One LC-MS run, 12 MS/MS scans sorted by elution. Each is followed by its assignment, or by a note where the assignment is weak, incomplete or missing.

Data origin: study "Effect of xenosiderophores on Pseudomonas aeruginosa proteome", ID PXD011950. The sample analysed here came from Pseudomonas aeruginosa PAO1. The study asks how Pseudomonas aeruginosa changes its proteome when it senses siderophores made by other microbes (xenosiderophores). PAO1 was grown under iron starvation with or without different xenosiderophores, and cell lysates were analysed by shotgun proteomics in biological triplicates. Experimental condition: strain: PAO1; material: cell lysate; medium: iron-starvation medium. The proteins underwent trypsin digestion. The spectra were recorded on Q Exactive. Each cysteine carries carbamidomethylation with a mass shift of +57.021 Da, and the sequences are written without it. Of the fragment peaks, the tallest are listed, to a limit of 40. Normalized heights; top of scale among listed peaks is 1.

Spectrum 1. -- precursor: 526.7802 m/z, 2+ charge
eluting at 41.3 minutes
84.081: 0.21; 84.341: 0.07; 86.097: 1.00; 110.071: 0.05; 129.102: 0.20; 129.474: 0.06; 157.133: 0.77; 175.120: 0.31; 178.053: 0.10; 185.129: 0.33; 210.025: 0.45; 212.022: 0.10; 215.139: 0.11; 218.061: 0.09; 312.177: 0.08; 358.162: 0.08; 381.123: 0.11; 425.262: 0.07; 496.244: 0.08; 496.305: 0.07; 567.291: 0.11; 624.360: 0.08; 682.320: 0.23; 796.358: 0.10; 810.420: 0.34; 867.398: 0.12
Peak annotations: imm. L/I at 86.10, imm. H at 110.07, int. AL-CO at 157.13, y1 at 175.12, int. AL at 185.13, a2 at 215.14, y2 at 312.18, b3 at 358.16, y3 at 425.26, y4 at 496.31, y5 at 624.36, y7 at 810.42
Sequence: LEDAQALHR, 0.99
Mods: none
Protein's organism: Pseudomonas aeruginosa

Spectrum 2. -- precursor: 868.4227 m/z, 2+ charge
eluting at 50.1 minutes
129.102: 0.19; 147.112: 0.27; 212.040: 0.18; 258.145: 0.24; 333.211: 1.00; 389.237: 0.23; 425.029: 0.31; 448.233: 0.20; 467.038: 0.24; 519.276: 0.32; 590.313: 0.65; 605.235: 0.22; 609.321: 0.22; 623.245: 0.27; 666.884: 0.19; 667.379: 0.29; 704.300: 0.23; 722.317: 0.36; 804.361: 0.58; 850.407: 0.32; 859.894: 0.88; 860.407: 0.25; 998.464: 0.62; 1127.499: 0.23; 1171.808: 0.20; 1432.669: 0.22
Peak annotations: y1-H2O at 129.10, y1 at 147.11, y2-H2O at 258.15, y3 at 389.24, y5 at 609.32, p-NH3++ at 859.89, b8 at 998.46, b9 at 1127.50
Sequence: [+42.0106]-ANNEQKRDEGYIEK, 0.85 / none of these, 0.15
Mods: acetylation on the N-terminus
Protein's organism: Pseudomonas aeruginosa

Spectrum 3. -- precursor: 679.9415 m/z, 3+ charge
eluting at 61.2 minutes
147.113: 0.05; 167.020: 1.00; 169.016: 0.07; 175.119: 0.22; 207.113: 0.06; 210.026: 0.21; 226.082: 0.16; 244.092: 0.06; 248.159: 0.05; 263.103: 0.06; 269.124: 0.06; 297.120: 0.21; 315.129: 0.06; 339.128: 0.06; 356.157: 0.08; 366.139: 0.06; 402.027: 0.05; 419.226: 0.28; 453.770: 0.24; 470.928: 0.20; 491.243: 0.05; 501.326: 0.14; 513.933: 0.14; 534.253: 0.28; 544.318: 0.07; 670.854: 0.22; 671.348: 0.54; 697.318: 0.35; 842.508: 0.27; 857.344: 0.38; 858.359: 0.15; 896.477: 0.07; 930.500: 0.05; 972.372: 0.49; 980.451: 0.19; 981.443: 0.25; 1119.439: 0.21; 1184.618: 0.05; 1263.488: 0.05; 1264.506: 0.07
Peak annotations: y1 at 147.11, b2-H2O at 226.08, b2 at 244.09, y2 at 248.16, b3-H2O at 297.12, b3 at 315.13, y4 at 419.23, y5 at 534.25, y6 at 697.32, y7 at 857.34, y8 at 972.37, y9 at 1119.44, y11 at 1263.49
Sequence: ENASSGTQGSFDCYDGNTK, 0.99
Mods: only the fixed ones
Protein's organism: Pseudomonas aeruginosa

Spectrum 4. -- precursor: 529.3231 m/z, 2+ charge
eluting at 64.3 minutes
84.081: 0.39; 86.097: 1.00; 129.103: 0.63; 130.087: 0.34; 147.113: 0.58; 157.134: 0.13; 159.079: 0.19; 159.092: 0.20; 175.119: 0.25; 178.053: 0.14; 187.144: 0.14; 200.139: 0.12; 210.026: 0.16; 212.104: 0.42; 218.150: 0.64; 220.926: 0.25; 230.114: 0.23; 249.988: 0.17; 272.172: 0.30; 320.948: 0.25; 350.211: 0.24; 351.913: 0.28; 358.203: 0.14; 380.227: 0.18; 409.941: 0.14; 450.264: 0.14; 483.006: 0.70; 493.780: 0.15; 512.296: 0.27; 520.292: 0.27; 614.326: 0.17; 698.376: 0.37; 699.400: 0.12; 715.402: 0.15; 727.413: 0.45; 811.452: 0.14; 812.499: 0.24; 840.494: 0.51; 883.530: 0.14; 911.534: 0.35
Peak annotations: imm. K-NH3 at 84.08, imm. L/I at 86.10, y1-H2O at 129.10, y1-NH3 at 130.09, y1 at 147.11, a2 at 187.14, y2-H2O at 200.14, y2 at 218.15, b5 at 614.33, b6 at 727.41, a7 at 812.50, b7 at 840.49, b8 at 911.53
Sequence: TIRDQLLAK, 0.99
Mods: none
Protein's organism: Pseudomonas aeruginosa

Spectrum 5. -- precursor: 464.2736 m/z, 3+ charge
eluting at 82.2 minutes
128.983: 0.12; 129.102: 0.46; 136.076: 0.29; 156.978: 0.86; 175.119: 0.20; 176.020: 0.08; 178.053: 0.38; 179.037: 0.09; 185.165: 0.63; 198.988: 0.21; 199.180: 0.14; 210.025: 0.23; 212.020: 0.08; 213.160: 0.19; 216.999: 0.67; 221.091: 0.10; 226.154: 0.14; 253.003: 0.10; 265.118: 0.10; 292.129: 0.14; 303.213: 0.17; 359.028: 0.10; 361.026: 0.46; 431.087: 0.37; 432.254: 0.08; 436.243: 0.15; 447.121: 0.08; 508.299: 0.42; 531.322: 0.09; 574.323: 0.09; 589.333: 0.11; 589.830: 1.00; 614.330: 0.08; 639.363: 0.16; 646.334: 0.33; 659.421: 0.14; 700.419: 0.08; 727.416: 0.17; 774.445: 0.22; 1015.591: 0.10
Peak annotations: imm. Y at 136.08, y1 at 175.12, a2 at 185.17, b2 at 213.16, int. YGA at 292.13, y3 at 432.25, y9++ at 508.30, y4 at 531.32, y10++ at 589.83, y11++ at 639.36, y5 at 659.42, y6 at 774.45, y9 at 1015.59
Sequence: IVYGALDKVKER, 0.99
Mods: none
Protein's organism: Pseudomonas aeruginosa

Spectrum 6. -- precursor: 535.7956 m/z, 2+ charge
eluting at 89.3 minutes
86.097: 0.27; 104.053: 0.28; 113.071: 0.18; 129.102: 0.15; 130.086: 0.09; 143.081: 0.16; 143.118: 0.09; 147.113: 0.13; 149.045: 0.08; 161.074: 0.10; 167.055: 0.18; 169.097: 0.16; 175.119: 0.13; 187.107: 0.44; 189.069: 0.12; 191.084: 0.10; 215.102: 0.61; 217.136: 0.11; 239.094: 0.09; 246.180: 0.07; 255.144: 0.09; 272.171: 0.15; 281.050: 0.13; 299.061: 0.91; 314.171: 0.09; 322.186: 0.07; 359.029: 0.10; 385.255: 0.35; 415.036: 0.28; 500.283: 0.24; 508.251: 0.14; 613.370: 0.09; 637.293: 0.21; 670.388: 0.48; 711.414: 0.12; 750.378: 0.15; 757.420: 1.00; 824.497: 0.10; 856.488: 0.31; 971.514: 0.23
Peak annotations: imm. L/I at 86.10, y1 at 175.12, a2 at 187.11, b2 at 215.10, y2-NH3 at 255.14, y2 at 272.17, b3 at 314.17, y3 at 385.26, y4 at 500.28, y5 at 613.37, y6 at 670.39, y7 at 757.42, y8 at 856.49, y9 at 971.51
Sequence: VDVSGLDLPR, 0.50 / VDVSGLDIPR, 0.50
Leucine and isoleucine cannot be told apart here.

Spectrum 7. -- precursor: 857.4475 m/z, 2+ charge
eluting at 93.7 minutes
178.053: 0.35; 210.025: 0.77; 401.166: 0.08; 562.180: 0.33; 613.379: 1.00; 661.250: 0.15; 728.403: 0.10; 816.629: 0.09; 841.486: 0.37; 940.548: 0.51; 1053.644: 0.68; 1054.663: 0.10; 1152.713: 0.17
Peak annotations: int. DDAV at 401.17, b5 at 562.18, y5 at 613.38, b6 at 661.25, y6 at 728.40, y7 at 841.49, y8 at 940.55, y9 at 1053.64, y10 at 1152.71
Sequence: MEDDAVIVLDPVNRK, 0.90
Mods: none
Protein's organism: Pseudomonas aeruginosa

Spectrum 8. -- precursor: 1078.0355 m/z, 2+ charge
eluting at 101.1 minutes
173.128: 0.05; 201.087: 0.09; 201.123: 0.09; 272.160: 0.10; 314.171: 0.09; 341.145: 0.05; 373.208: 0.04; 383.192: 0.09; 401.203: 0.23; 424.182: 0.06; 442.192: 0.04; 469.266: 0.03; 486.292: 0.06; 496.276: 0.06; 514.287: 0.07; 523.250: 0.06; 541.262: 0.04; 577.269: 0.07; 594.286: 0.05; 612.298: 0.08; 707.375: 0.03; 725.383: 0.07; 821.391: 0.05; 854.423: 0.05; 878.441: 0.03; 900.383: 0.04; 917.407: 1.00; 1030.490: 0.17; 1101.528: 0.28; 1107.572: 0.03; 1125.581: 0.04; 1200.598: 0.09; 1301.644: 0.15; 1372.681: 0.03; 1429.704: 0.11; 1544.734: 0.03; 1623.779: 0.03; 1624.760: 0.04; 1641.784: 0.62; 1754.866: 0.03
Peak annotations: a2 at 173.13, int. AE at 201.09, b2 at 201.12, b3 at 272.16, int. LAE at 314.17, int. PNE at 341.15, a4 at 373.21, b4-H2O at 383.19, b4 at 401.20, int. PDGAT at 442.19, a5 at 486.29, b5-H2O at 496.28, b5 at 514.29, int. PDGATV at 541.26, y6 at 577.27, y17++ at 821.39, b9 at 854.42, y9-NH3 at 900.38, y9 at 917.41, y10 at 1030.49, y11 at 1101.53, b12-H2O at 1107.57, b12 at 1125.58, y12 at 1200.60, y13 at 1301.64, y14 at 1372.68, y15 at 1429.70, y16 at 1544.73, y17-H2O at 1623.78, y17-NH3 at 1624.76, y17 at 1641.78, y18 at 1754.87
Sequence: SLAELPDGATVAIPNEGSNSGR, 0.99
Mods: none
Protein's organism: Pseudomonas aeruginosa

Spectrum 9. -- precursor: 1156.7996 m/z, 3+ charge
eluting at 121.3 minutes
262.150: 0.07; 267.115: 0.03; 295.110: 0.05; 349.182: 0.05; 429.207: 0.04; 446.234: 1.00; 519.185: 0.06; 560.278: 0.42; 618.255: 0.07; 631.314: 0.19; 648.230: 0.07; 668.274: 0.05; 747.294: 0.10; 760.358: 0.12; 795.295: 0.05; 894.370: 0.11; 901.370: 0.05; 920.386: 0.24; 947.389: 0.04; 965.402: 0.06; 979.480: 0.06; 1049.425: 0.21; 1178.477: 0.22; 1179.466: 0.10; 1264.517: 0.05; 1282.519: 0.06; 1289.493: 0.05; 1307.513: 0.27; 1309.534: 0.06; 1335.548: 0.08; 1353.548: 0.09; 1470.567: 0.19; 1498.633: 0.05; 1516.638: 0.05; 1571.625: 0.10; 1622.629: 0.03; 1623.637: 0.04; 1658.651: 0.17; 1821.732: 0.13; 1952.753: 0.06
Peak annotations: y2 at 262.15, int. YM-CO at 267.12, int. YM at 295.11, y3 at 349.18, y4-NH3 at 429.21, y4 at 446.23, y5 at 560.28, b6 at 618.26, y6 at 631.31, b7 at 747.29, y7 at 760.36, b8 at 894.37, y8 at 920.39, b9-H2O at 947.39, b9 at 965.40, y9 at 1049.43, y10 at 1178.48, b12-H2O at 1264.52, b12 at 1282.52, y11-H2O at 1289.49, y11 at 1307.51, b13-H2O at 1335.55, b13 at 1353.55, y12 at 1470.57, b14-H2O at 1498.63, b14 at 1516.64, y13 at 1571.63, y14 at 1658.65, y15 at 1821.73, y16 at 1952.75
Sequence: VDTCAAEFATDTAYMYSTYEEECEANPSSR, 0.99
Mods: only the fixed ones
Protein's organism: Pseudomonas aeruginosa

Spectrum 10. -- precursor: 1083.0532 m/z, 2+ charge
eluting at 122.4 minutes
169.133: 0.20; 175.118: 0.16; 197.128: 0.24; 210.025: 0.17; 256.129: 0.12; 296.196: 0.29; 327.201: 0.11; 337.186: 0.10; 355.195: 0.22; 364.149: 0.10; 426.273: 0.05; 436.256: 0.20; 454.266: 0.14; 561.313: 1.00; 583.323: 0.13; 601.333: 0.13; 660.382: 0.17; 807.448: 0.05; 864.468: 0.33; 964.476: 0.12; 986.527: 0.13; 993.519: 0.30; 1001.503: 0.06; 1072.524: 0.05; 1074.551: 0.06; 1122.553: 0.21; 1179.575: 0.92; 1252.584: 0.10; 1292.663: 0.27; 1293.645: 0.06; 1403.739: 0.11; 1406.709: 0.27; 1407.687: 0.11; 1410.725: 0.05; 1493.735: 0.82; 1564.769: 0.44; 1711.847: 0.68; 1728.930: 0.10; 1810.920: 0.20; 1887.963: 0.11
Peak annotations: int. PV-CO at 169.13, y1 at 175.12, int. PV at 197.13, b3 at 256.13, int. PVV at 296.20, a4 at 327.20, b4-H2O at 337.19, b4 at 355.20, a5 at 426.27, b5-H2O at 436.26, b5 at 454.27, y5 at 561.31, b6-H2O at 583.32, b6 at 601.33, y6 at 660.38, y7 at 807.45, y8 at 864.47, b10 at 986.53, y9 at 993.52, p-NH3++ at 1074.55, y10 at 1122.55, y11 at 1179.58, y12 at 1292.66, y13 at 1406.71, y14 at 1493.74, y15 at 1564.77, y16 at 1711.85, y17 at 1810.92
Sequence: SAPVVFASNLGEEGFVPAAFR, 0.99
Mods: none
Protein's organism: Pseudomonas aeruginosa

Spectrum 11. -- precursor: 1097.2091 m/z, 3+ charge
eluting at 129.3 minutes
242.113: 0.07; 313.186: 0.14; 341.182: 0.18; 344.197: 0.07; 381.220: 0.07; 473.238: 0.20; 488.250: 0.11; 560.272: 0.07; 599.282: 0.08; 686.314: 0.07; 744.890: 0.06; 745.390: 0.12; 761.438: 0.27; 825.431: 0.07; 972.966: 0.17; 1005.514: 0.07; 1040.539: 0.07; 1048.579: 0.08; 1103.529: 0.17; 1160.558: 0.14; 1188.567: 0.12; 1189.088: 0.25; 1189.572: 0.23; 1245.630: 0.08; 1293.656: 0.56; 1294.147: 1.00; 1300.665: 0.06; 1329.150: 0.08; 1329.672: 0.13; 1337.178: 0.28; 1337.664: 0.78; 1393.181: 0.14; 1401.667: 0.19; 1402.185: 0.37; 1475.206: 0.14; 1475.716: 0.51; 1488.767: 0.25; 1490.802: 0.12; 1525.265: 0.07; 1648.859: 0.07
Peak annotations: b3 at 242.11, a4 at 313.19, b4 at 341.18, int. PVF at 344.20, y6++ at 381.22, int. PVFE at 473.24, b5 at 488.25, int. PVFES at 560.27, b6-H2O at 599.28, b7-H2O at 686.31, y13++ at 744.89, y6 at 761.44, y17++ at 972.97, y8 at 1005.51, y19++ at 1103.53, y21++ at 1188.57, y23++ at 1293.66, y23++ 13C at 1294.15, y24++ at 1337.18, y25-NH3++ at 1393.18, y25++ at 1401.67, y26++ at 1475.21, y13 at 1488.77
Sequence: GSPVFESPLGLFNPDEDGAILEEDYGIPRR, 0.90
Mods: none
Protein's organism: Pseudomonas aeruginosa

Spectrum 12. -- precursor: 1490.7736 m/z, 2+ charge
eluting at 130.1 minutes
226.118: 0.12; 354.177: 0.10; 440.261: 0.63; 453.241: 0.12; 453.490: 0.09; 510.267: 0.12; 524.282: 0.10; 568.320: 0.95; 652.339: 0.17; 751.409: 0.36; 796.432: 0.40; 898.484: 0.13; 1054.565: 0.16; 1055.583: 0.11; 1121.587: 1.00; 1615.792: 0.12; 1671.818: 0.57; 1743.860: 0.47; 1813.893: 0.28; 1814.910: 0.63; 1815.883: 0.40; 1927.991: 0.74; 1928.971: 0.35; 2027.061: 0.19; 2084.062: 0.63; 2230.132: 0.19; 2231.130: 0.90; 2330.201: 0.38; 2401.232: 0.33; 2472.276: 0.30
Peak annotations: int. PQ at 226.12, int. PQQ at 354.18, y4 at 440.26, b5 at 510.27, int. PQQVA at 524.28, y5 at 568.32, b7 at 652.34, b8 at 751.41, y7 at 796.43, b9 at 898.48, b11 at 1054.57, y10 at 1121.59, y15 at 1671.82, b18-NH3 at 1743.86, y17 at 1813.89, y21 at 2230.13
Sequence: GPQQVAAVFGVLAAGACYVPLDIDQPPAR, 0.90
Mods: only the fixed ones
Protein's organism: Pseudomonas aeruginosa